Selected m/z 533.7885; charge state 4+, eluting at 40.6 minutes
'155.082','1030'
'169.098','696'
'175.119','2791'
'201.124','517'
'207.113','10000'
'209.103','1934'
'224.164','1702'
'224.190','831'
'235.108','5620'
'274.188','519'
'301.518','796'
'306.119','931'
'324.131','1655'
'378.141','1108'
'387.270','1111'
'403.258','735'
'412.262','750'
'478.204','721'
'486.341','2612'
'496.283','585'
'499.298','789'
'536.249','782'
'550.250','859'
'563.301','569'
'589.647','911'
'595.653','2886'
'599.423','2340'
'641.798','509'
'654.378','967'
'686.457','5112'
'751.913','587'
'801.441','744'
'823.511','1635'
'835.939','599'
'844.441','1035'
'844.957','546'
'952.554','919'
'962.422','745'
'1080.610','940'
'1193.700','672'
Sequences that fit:
- AYIPGEGHNLQEHSIVLVR (confidence 99%)
Modifications: none
Chemical formula: C95H150N28O28
Monoisotopic mass: 2131.1174 Da
Intensity explained: 77%
Cleavages seen: 14 of 18
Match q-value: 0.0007
Protein: Small ribosomal subunit protein uS12 (rpsL, A0ABY6ICX0)
Residues: 65-83
Taxon: Streptomyces peucetius
Termini: one end was not made by the enzyme
Stretches of unproven order: A1-Y2, G5-H8
Fragment annotation:
'155.082','1030' <internal PG>
'169.098','696' <?>
'175.119','2791' <y1>
'201.124','517' <internal SI>
'207.113','10000' <a2>
'209.103','1934' <?>
'224.164','1702' <?>
'224.190','831' <?>
'235.108','5620' <b2>
'274.188','519' <y2>
'301.518','796' <?>
'306.119','931' <internal EGH-H2O>
'324.131','1655' <internal EGH>
'378.141','1108' <?>
'387.270','1111' <y3>
'403.258','735' <y7-H2O(2+)>
'412.262','750' <y7(2+)>
'478.204','721' <internal PGEGH>
'486.341','2612' <y4>
'496.283','585' <?>
'499.298','789' <?>
'536.249','782' <?>
'550.250','859' <?>
'563.301','569' <y15(3+)>
'589.647','911' <?>
'595.653','2886' <y16(3+)>
'599.423','2340' <y5>
'641.798','509' <?>
'654.378','967' <y11(2+)>
'686.457','5112' <y6>
'751.913','587' <?>
'801.441','744' <?>
'823.511','1635' <y7>
'835.939','599' <y15-NH3(2+)>
'844.441','1035' <y15(2+)>
'844.957','546' <?>
'952.554','919' <y8>
'962.422','745' <?>
'1080.610','940' <y9>
'1193.700','672' <y10>

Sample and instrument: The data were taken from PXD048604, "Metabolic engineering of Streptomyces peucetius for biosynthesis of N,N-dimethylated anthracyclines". The sample analysed here came from Streptomyces peucetius subsp. caesius. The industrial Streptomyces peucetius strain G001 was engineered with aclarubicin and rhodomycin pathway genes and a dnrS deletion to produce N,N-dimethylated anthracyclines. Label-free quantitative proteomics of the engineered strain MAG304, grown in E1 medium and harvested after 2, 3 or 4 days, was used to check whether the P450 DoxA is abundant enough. The proteins were cleaved with trypsin. The instrument was Q Exactive HF, and the fragmentation method was HCD.